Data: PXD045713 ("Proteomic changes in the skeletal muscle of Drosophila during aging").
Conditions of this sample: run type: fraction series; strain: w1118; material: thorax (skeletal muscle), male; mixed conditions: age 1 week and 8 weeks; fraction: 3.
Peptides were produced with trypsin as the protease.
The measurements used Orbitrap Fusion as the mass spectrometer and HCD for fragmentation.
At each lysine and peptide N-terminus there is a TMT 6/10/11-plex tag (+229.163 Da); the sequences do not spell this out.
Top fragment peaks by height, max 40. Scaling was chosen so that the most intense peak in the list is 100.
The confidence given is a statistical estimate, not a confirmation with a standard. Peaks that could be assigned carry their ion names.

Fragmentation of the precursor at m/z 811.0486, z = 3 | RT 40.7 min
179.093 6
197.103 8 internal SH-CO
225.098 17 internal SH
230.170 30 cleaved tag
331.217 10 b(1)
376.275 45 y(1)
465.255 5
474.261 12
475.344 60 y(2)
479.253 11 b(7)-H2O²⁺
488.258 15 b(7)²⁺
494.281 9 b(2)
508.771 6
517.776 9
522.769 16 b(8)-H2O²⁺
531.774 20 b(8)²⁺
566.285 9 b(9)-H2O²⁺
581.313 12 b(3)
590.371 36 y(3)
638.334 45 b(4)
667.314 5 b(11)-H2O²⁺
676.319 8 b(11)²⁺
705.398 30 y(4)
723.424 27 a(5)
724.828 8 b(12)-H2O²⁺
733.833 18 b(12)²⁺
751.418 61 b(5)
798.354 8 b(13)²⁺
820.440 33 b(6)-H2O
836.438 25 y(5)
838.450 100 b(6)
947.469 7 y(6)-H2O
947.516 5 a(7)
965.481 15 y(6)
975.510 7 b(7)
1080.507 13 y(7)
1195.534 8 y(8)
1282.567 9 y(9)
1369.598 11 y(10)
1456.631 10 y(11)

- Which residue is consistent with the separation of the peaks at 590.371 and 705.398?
  Gap of 115.027 observed, consistent with residue mass 115.027 for aspartate (D).

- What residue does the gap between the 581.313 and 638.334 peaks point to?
  Difference 57.021, in line with glycine (G) (residue mass 57.021).

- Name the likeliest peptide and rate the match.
  TYSGLSHSSSDDEMDDVK [near certain, 99%]

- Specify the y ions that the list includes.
  y1, y2, y3, y4, y5, y6, y7, y8, y9, y10 and y11.

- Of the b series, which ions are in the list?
  b1, b2, b3, b4, b5, b6, b7, b8, b11, b12 and b13.